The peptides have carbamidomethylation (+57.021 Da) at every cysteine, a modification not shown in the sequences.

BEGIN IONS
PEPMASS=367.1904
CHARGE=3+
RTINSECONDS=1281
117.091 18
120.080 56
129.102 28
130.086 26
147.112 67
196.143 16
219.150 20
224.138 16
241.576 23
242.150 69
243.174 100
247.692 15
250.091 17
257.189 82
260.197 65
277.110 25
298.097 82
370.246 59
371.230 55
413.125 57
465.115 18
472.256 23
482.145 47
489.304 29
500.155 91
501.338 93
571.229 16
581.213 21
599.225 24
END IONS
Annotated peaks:
- 243.174: y_2-NH3
- 501.338: y_4
- 500.155: b_4
- 298.097: b_2
- 242.150: internal-IQ
- 147.112: y_1
- 260.197: y_2
- 370.246: y_3-H2O
- 413.125: b_3
- 371.230: y_3-NH3
- 482.145: b_4-H2O
- 129.102: y_1-H2O
- 130.086: y_1-NH3
- 599.225: b_5
- 241.576: b_4-H2O^2+
- 581.213: b_5-H2O
- 571.229: a_5
Proposed sequence: CHDSVIQIK - 0.99
PTMs: only the fixed ones; Monoisotopic mass: 1098.5492 Da; Backbone bonds with an ion: 6 of 8; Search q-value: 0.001; Measured neutral mass: 1098.549 Da

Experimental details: Sample details: organism: Medusavirus; material: purified virus particles; extract: whole virion proteins, tryptic digest; genome: AP018495. The digestion used trypsin. Source instrument: Q Exactive Plus.